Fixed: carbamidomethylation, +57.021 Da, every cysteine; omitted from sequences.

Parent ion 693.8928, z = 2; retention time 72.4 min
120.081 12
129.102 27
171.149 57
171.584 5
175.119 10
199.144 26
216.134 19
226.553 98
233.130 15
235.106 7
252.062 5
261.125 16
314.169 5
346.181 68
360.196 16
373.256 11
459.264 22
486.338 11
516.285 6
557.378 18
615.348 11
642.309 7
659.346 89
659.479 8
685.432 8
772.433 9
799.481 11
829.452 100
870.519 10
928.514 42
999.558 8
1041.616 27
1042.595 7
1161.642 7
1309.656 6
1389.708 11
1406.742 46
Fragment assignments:
ion	m/z
y1	175.119
y7	659.346
y8	772.433
y9	829.452
y10	928.514
y11	1041.616
b2	199.144
b3	346.181
b4	459.264
b6	615.348
y7-NH3	642.309
a2	171.149
internal M(ox)L-CO	233.130
internal M(ox)L	261.125
internal VM(ox)L	360.196
Peptide call: VVM(ox)LVGIPGTSAAR (near certain, 99%)
Mods: oxidation on M3
Chemical formula: C60H107N17O18S
Calculated mass: 1385.7701 Da
Cleavages seen: 7 of 13
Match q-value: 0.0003
Protein match: Monosaccharide ABC transporter substrate-binding protein, CUT2 family (Ferpe_0154, H9U9W4)
Residues: 144-157
Taxon: Fervidobacterium pennivorans
Neutral mass: 1385.771 Da
Likely also present: VVDFSKPYFEANQAIVVR, charge 3, m/z 694.71; its peaks: b3 314.169, y3 373.256, y4 486.338, y5 557.378, y6 685.432, y7 799.481, y8 870.519, y9 999.558, y12 1406.742

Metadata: The sample under study is from Fervidobacterium pennivorans DSM 9078. Sample details: strain: DSM 9078; genome: CP003260. The sample was digested using trypsin. The instrument used was Orbitrap Exploris 480.